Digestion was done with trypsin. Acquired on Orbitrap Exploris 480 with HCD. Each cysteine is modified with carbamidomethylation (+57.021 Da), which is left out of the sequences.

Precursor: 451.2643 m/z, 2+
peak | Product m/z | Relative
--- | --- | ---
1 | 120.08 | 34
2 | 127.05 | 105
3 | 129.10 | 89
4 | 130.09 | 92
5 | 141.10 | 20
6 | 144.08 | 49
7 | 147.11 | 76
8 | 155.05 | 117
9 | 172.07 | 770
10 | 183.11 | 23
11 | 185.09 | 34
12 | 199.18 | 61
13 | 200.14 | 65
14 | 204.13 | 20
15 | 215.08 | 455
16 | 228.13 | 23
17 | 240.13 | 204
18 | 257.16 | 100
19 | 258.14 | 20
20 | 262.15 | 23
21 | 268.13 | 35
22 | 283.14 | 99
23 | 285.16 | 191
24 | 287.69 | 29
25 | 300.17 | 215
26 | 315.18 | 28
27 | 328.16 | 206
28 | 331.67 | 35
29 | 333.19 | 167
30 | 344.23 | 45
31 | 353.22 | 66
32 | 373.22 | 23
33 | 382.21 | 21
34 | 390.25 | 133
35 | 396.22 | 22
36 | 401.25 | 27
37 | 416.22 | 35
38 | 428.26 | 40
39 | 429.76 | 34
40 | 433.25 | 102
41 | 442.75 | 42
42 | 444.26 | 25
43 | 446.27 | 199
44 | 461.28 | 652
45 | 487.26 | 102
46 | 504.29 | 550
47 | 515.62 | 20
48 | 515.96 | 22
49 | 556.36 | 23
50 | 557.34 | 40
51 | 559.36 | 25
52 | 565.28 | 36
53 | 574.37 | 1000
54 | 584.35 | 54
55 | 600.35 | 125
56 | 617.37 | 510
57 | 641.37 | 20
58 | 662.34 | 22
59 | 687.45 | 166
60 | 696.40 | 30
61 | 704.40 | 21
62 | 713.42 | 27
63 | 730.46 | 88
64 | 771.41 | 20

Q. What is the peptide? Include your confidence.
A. {"(+43.01)-GNILASRK": "fairly confident"}

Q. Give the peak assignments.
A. {"147.11": "y1+", "390.25": "y3+", "461.28": "y4+", "574.37": "y5+", "287.69": "y5++", "687.45": "y6+", "344.23": "y6++", "401.25": "y7++", "215.08": "b2+", "328.16": "b3+", "129.10": "y1-H2O+", "130.09": "y1-NH3+", "373.22": "y3-NH3+", "444.26": "y4-NH3+", "556.36": "y5-H2O+", "557.34": "y5-NH3+", "300.17": "a3+", "442.75": "precursor-NH3++", "200.14": "internal-NI-CO", "228.13": "internal-NI", "315.18": "internal-ASR", "428.26": "internal-LASR"}